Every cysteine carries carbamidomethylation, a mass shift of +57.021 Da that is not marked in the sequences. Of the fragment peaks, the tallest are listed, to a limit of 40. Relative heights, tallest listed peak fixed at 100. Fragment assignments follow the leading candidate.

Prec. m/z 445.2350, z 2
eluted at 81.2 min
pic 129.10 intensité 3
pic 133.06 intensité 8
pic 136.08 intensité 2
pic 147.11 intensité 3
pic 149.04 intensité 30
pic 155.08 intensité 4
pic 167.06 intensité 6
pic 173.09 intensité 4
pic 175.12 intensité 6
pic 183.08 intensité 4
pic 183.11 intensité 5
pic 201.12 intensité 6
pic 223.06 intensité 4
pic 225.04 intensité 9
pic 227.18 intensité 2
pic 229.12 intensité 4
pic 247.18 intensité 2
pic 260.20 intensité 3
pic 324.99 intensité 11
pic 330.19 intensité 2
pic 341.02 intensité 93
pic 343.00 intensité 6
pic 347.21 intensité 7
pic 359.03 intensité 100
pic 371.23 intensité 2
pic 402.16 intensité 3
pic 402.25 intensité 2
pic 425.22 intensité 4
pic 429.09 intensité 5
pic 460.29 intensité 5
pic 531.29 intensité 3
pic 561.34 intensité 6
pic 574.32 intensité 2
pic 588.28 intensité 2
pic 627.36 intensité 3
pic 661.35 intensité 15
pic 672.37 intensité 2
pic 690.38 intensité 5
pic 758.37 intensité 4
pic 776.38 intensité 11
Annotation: [(147.11, "y1+"), (260.20, "y2+"), (574.32, "y5+"), (661.35, "y6+"), (776.38, "y7+"), (229.12, "b2+"), (129.10, "y1-H2O+"), (371.23, "y3-NH3+"), (758.37, "y7-H2O+"), (201.12, "a2+")]
Proposed peptides:
- LDSGEQLK - 90%
Molecular formula: C37H64N10O15
Calculated mass: 888.4553 Da
Precursor error: +0.2 ppm
Intensity explained: 13%
Backbone bonds with an ion: 5 of 7
Protein: CysO-cysteine peptidase (mec, P9WHS1)
Species: Mycobacterium tuberculosis
Observed mass: 888.455 Da
Probable second peptide in the scan: EAETLTAR/2 at m/z 445.73, with y1+ 175.12, y3+ 347.21, y4+ 460.29, y5+ 561.34, y6+ 690.38

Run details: Organism of origin: Mycobacterium tuberculosis H37Rv. Protease used: trypsin. Instrument: Orbitrap Eclipse.